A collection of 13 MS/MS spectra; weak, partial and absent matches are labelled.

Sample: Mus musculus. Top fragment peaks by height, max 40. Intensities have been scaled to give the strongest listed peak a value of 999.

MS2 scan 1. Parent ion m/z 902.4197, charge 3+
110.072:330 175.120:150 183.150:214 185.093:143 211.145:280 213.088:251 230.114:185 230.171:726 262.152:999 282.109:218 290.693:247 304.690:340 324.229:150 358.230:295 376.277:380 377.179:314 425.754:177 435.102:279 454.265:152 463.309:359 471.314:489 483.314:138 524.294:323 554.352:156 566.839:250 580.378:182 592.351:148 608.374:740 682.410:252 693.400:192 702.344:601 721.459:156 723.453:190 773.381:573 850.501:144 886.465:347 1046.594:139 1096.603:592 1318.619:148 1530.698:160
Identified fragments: 376.277 = y1 +K[TMT6plex], 463.309 = y2 +S, 592.351 = y3 +E, 693.400 = y4 +T, 358.230 = b1 +[TMT6plex]-Q, 471.314 = b2 +L, 608.374 = b3 +H, 304.690 = b3++, 721.459 = b4 +I, 850.501 = b5 +E, 425.754 = b5++, 454.265 = b6++ +G, 524.294 = b8-H3PO4++, 580.378 = a3, 110.072 = imm H, 230.171 = intact tag
First choice: [TMT6plex]-QLHIEGAS[Phospho]LELS[Phospho]DDDTESK[TMT6plex] - 0.95
Formula: C102[13C]8H181N25[15N]2O47P2
Theoretical neutral mass: 2704.2287 Da

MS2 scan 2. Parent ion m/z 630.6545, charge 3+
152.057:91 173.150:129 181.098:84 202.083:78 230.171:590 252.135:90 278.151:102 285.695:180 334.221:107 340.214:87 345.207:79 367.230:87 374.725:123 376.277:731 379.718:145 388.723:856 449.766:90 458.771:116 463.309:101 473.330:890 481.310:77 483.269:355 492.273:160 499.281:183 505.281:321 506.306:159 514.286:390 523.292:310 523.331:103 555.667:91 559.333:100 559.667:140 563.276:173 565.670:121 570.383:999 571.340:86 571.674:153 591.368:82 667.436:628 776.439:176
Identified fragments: 376.277 = y1 +K[TMT6plex], 473.330 = y2 +P, 570.383 = y3 +P, 285.695 = y3++, 667.436 = y4 +P, 334.221 = y4++, 367.230 = b1 +[TMT6plex]-H, 523.331 = b2 +R, 506.306 = b2-NH3, 345.207 = b4-H2O++, 776.439 = b5-H3PO4, 388.723 = b5-H3PO4++, 563.276 = b8-H3PO4++, 230.171 = intact tag
First choice: [TMT6plex]-HRPSS[Phospho]PAT[Phospho]PPPK[TMT6plex] - 0.55; alternatively [TMT6plex]-HRPS[Phospho]SPAT[Phospho]PPPK[TMT6plex] - 0.40
The site of the modification is ambiguous.

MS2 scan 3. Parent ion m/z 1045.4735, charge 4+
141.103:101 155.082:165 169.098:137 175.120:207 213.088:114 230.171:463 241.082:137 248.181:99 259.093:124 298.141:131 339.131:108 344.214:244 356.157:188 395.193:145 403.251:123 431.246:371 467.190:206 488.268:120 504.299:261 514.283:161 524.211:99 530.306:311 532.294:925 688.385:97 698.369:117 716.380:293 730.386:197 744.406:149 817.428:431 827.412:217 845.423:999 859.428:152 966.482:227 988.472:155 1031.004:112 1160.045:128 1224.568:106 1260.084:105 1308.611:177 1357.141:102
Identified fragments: 175.120 = y1 +R, 530.306 = y5, 730.386 = y7 +AE, 859.428 = y8 +E, 988.472 = y9 +E, 744.406 = y12++ +AAK[TMT6plex], 966.482 = y16++, 1031.004 = y17++ +E, 1160.045 = y19++ +EE, 1224.568 = y20++ +E, 1260.084 = y21++ +A, 1308.611 = y22++ +P, 1357.141 = y23++ +P, 344.214 = b1 +[TMT6plex]-N, 431.246 = b2 +S, 532.294 = b3 +T, 716.380 = b5 +PS, 845.423 = b6 +E, 514.283 = b3-H2O, 698.369 = b5-H2O, 827.412 = b6-H2O, 403.251 = a2, 504.299 = a3, 688.385 = a5, 817.428 = a6, 141.103 = internal PA-CO, 155.082 = internal GP, 169.098 = internal PA, 213.088 = internal PD, 241.082 = internal EE-H2O, 259.093 = internal EE, 298.141 = internal PAE, 395.193 = internal PPAE, 230.171 = intact tag
First choice: [TMT6plex]-NSTPSEPDS[Phospho]GQGPPAEEEEGEEEAAK[TMT6plex]EEAEAQGVR - 0.98
Formula: C162[13C]8H267N44[15N]2O74P
Theoretical neutral mass: 4177.8490 Da

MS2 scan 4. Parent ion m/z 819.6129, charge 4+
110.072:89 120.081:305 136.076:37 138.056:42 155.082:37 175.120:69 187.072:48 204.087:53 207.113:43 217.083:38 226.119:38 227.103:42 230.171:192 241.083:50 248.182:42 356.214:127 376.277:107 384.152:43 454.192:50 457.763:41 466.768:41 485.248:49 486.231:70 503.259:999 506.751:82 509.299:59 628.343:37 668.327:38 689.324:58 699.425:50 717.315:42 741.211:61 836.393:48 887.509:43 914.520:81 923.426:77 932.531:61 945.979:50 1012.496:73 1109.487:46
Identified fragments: no assignments
First choice: no peptide assigned

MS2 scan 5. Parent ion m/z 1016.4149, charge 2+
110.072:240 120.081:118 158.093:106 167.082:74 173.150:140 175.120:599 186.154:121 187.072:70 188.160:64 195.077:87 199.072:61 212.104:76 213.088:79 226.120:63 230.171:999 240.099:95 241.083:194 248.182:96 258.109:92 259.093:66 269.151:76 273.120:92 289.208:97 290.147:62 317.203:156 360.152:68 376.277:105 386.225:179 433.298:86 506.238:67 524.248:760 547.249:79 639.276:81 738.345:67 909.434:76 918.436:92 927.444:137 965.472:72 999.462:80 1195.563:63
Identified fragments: 175.120 = y1 +R, 290.147 = y2 +D, 524.248 = y4 +FS, 639.276 = y5 +D, 738.345 = y6 +V, 965.472 = y8 +QV, 1195.563 = y10 +TE, 317.203 = b1 +[TMT6plex]-S, 158.093 = y1-NH3, 273.120 = y2-NH3, 360.152 = y3-NH3, 506.238 = y4-H2O, 386.225 = b2-H3PO4, 289.208 = a1, 240.099 = internal EQ-H2O, 258.109 = internal EQ, 120.081 = imm F, 230.171 = intact tag
First choice: [TMT6plex]-SS[Phospho]GS[Phospho]ETEQVVDFSDR - 0.80; alternatively [TMT6plex]-SS[Phospho]GSET[Phospho]EQVVDFSDR - 0.10
The site of the modification is ambiguous.

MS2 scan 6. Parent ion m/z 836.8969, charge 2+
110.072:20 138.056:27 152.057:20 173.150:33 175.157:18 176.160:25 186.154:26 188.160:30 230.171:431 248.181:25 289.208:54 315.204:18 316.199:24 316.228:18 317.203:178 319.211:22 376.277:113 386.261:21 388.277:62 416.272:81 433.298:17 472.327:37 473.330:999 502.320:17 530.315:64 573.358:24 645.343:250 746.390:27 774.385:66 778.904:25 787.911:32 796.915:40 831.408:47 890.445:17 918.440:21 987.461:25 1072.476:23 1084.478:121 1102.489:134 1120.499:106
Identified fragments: 376.277 = y1 +K[TMT6plex], 473.330 = y2 +P, 317.203 = b1 +[TMT6plex]-S, 416.272 = b2 +V, 530.315 = b3 +N, 645.343 = b4 +D, 774.385 = b5 +E, 831.408 = b6 +G, 918.440 = b7 +S, 987.461 = b8-H3PO4, 1102.489 = b9-H3PO4, 289.208 = a1, 388.277 = a2, 502.320 = a3, 746.390 = a5, 890.445 = a7, 787.911 = parent-H3PO4++, 230.171 = intact tag
First choice: [TMT6plex]-SVNDEGSS[Phospho]DPK[TMT6plex] - 0.90; alternatively [TMT6plex]-SVNDEGS[Phospho]SDPK[TMT6plex] - 0.05
The site of the modification is ambiguous.
Formula: C60[13C]8H112N15[15N]2O29P
Theoretical neutral mass: 1671.7759 Da

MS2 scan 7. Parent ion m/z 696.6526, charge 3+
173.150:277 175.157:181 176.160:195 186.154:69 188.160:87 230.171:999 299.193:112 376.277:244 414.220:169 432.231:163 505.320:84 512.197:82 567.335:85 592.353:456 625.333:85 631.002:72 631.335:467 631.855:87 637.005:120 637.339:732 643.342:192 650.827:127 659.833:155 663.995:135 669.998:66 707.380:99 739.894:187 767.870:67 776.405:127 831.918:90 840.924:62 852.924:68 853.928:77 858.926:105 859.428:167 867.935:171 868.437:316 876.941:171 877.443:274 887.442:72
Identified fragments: 376.277 = y1 +K[TMT6plex], 505.320 = y2 +E, 592.353 = y3 +S, 707.380 = y4 +D, 512.197 = b2 +[TMT6plex]-S[Phospho]D, 776.405 = y5-H3PO4, 567.335 = y6-H3PO4++, 631.855 = y7-H3PO4++, 739.894 = y9-H3PO4++, 414.220 = b2-H3PO4, 663.995 = parent-H3PO4+++, 230.171 = intact tag
First choice: [TMT6plex]-S[Phospho]DSEEK[TMT6plex]S[Phospho]DSEK[TMT6plex] - 0.85; alternatively [TMT6plex]-SDS[Phospho]EEK[TMT6plex]S[Phospho]DSEK[TMT6plex] - 0.15
The site of the modification is ambiguous.
Formula: C71[13C]12H139N16[15N]3O38P2
Theoretical neutral mass: 2086.9317 Da

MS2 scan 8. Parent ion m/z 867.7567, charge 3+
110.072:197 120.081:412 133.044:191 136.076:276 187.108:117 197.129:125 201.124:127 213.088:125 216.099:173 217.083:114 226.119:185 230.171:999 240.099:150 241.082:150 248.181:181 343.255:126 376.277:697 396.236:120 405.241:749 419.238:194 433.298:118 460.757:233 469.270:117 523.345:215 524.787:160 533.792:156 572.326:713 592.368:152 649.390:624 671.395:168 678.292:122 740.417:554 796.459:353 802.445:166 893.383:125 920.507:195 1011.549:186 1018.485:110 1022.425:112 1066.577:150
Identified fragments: no assignments
First choice: unknown

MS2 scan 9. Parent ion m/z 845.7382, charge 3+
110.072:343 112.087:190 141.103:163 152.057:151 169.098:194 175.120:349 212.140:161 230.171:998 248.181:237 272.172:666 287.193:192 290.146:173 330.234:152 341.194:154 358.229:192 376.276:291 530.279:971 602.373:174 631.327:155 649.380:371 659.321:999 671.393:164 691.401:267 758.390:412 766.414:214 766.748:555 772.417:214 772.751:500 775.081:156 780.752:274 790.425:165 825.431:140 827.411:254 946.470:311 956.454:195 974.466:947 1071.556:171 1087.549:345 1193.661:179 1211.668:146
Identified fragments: 175.120 = y1 +R, 272.172 = y2 +P, 287.193 = b1 +[TMT6plex]-G, 358.229 = b2 +A, 530.279 = b4 +GD, 659.321 = b5 +E, 758.390 = b6 +V, 974.466 = b8 +SE, 1087.549 = b9 +L, 790.425 = b14++, 341.194 = y3-H3PO4, 691.401 = y6-H3PO4, 827.411 = b7-H2O, 956.454 = b8-H2O, 330.234 = a2, 631.327 = a5, 946.470 = a8, 141.103 = internal PA-CO, 169.098 = internal PA, 112.087 = imm R-NH3, 230.171 = intact tag
First choice: [TMT6plex]-GAGDEVSELPAPARS[Phospho]PPRS[Phospho]PR - 0.99
Formula: C98[13C]4H170N31[15N]O39P2
Theoretical neutral mass: 2534.1883 Da

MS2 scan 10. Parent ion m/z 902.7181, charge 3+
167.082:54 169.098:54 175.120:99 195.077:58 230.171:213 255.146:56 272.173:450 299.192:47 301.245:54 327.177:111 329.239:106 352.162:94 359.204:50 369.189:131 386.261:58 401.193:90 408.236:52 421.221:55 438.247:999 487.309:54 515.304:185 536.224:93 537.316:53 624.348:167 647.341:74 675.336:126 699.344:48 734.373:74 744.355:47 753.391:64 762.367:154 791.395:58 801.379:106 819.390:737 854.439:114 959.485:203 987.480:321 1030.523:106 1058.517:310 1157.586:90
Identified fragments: 175.120 = y1 +R, 272.173 = y2 +P, 536.224 = y4 +PS[Phospho], 329.239 = b1 +[TMT6plex]-V, 386.261 = b2 +G, 515.304 = b3 +E, 675.336 = b4 +C[Carbamidomethyl], 762.367 = b5 +S, 819.390 = b6 +G, 987.480 = b8 +PA, 1058.517 = b9 +A, 1157.586 = b10 +V, 255.146 = y2-NH3, 438.247 = y4-H3PO4, 537.316 = y5-H3PO4, 624.348 = y6-H3PO4, 753.391 = y7-H3PO4, 854.439 = y8-H3PO4, 744.355 = b5-H2O, 801.379 = b6-H2O, 301.245 = a1, 487.309 = a3, 647.341 = a4, 734.373 = a5, 791.395 = a6, 959.485 = a8, 1030.523 = a9, 169.098 = internal PA, 230.171 = intact tag
First choice: [TMT6plex]-VGEC[Carbamidomethyl]SGPAAVNNSS[Phospho]DTESVPS[Phospho]PR - 0.55; alternatively [TMT6plex]-VGEC[Carbamidomethyl]SGPAAVNNS[Phospho]SDTESVPS[Phospho]PR - 0.40
The site of the modification is ambiguous.

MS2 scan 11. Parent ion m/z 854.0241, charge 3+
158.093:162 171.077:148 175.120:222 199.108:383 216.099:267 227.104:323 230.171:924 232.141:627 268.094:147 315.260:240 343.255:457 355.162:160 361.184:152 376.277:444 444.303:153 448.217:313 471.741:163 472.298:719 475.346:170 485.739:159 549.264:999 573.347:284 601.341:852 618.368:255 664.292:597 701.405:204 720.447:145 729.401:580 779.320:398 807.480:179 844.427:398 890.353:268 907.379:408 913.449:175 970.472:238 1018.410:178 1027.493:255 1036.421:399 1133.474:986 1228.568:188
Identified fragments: 175.120 = y1 +R, 232.141 = y2 +G, 361.184 = y3 +E, 448.217 = y4 +S, 549.264 = y5 +T, 664.292 = y6 +D, 779.320 = y7 +D, 907.379 = y8 +Q, 1036.421 = y9 +E, 1133.474 = y10 +P, 343.255 = b1 +[TMT6plex]-L, 472.298 = b2 +E, 601.341 = b3 +E, 729.401 = b4 +Q, 844.427 = b5 +D, 158.093 = y1-NH3, 216.099 = y4-NH3++, 890.353 = y8-NH3, 1018.410 = y9-H2O, 913.449 = b6-H3PO4, 970.472 = b7-H3PO4, 1027.493 = b8-H3PO4, 1228.568 = b10-H3PO4, 315.260 = a1, 444.303 = a2, 573.347 = a3, 701.405 = a4, 199.108 = internal TP, 227.104 = internal PE, 355.162 = internal PEQ, 230.171 = intact tag
First choice: [TMT6plex]-LEEQDS[Phospho]GGSNTPEQDDTSEGR - 0.90
Formula: C94[13C]4H156N28[15N]O49P
Theoretical neutral mass: 2559.0449 Da

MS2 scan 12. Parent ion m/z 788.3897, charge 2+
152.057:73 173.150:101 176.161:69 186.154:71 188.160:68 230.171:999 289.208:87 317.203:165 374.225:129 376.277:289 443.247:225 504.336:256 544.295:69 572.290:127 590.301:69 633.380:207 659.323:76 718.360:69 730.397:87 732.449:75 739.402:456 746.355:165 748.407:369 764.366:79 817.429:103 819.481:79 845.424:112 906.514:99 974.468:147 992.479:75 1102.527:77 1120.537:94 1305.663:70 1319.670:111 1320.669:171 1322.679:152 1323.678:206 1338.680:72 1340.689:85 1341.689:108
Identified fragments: 376.277 = y1 +K[TMT6plex], 504.336 = y2 +Q, 633.380 = y3 +E, 732.449 = y4 +V, 819.481 = y5 +S, 906.514 = y6 +S, 317.203 = b1 +[TMT6plex]-S, 374.225 = b2 +G, 443.247 = b3-H3PO4, 572.290 = b4-H3PO4, 659.323 = b5-H3PO4, 746.355 = b6-H3PO4, 845.424 = b7-H3PO4, 974.468 = b8-H3PO4, 1102.527 = b9-H3PO4, 289.208 = a1, 739.402 = parent-H3PO4++, 230.171 = intact tag
First choice: [TMT6plex]-SGS[Phospho]ESSVEQK[TMT6plex] - 0.85; alternatively [TMT6plex]-SGSES[Phospho]SVEQK[TMT6plex] - 0.10
The site of the modification is ambiguous.
Formula: C56[13C]8H109N14[15N]2O27P
Theoretical neutral mass: 1574.7595 Da

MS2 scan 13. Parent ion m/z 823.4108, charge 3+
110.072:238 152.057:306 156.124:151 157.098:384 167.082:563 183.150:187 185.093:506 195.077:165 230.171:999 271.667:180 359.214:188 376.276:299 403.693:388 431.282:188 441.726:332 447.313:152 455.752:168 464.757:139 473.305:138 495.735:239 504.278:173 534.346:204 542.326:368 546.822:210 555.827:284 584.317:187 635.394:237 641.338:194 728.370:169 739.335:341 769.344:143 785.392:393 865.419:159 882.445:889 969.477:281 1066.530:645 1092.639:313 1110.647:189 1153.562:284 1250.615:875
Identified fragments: 584.317 = y6, 641.338 = y7 +G, 728.370 = y8 +S, 785.392 = y9 +G, 882.445 = y10 +P, 441.726 = y10++, 969.477 = y11 +S, 1066.530 = y12 +P, 1153.562 = y13 +S, 1250.615 = y14 +P, 473.305 = b2 +[TMT6plex]-SR, 865.419 = y10-NH3, 542.326 = b3-H3PO4, 271.667 = b3-H3PO4++, 403.693 = b5-H2O++, 455.752 = b7-H3PO4++, 495.735 = b7-H2O++, 504.278 = b8-H3PO4++, 157.098 = internal PS-CO, 167.082 = internal PS-H2O, 185.093 = internal PS, 230.171 = intact tag
First choice: [TMT6plex]-SRS[Phospho]PSPSPLPSPSPGSGPSAGPR - 0.85; alternatively [TMT6plex]-SRSPSPS[Phospho]PLPSPSPGSGPSAGPR - 0.05; alternatively [TMT6plex]-SRSPS[Phospho]PSPLPSPSPGSGPSAGPR - 0.05
The site of the modification is ambiguous.
Formula: C99[13C]4H168N30[15N]O37P
Theoretical neutral mass: 2467.2060 Da